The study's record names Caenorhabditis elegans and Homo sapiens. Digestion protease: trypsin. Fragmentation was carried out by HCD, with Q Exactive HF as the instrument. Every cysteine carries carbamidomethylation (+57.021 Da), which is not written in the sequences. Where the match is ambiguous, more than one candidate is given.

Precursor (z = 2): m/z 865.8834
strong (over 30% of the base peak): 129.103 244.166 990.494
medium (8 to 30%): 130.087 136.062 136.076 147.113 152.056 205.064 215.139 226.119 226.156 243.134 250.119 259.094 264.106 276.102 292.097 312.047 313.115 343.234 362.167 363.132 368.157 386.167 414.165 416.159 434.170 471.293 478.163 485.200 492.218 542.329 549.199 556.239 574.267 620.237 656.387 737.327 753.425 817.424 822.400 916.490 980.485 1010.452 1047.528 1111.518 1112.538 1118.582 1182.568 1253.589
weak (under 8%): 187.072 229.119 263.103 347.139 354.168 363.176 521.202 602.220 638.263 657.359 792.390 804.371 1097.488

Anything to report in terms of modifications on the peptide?
Yes, as follows: oxidation on M5 and oxidation on M11.

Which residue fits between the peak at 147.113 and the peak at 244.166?
The step is 97.053; proline (P) has residue mass 97.053 and matches it.

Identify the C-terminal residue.
Lysine (K).

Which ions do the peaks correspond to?
y1 147.11
y2 244.17
y3 343.23
y4 471.29
y5 542.33
y8 817.42
y9 980.49
y10 1111.52
y11 1182.57
y12 1253.59
b2 187.07
b5 478.16
b6 549.20
b7 620.24
y1-H2O 129.10
y1-NH3 130.09
y2-H2O 226.16
y8-CH4SO 753.43
y9-CH4SO 916.49
y10-CH4SO 1047.53
b4-H2O 313.12
b5-CH4SO 414.17
b6-CH4SO 485.20
b7-CH4SO 556.24
b7-H2O 602.22
a6 521.20
GM(ox)A internal 276.10
SGM(ox) internal 292.10
GM(ox)AA internal 347.14
SGM(ox)A internal 363.13
immonium Y 136.08

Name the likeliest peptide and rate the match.
ADSGM(ox)AAMYGM(ox)AAQVPK (very strong)

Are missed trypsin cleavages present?
No missed sites.

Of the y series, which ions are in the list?
y1, y2, y3, y4, y5, y8, y9, y10, y11 and y12.